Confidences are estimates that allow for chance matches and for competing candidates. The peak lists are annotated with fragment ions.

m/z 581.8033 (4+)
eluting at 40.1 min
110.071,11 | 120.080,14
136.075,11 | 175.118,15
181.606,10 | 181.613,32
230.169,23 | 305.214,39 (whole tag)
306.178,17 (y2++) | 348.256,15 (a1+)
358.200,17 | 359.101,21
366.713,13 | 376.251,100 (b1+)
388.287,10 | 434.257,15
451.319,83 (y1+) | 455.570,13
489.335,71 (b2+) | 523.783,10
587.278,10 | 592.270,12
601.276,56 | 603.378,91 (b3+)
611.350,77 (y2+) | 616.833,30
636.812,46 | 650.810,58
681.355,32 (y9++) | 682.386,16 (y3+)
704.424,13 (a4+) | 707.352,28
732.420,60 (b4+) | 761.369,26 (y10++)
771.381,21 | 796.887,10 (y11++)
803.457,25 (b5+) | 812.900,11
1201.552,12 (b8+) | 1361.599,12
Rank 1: [+304.2071]-ALNEAC[+57.0215]ESVIQTAC[+57.0215]K[+304.2071] plus a sodium ion in place of a proton (+21.982 Da), site not determined (prob. 90%)

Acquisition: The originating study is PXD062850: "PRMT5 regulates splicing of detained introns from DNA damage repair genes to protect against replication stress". The sample under study is from Homo sapiens. The sample: material: Merkel cell carcinoma cells. Proteins were subjected to digestion with trypsin. Spectra were acquired by HCD fragmentation; the instrument was Orbitrap Eclipse.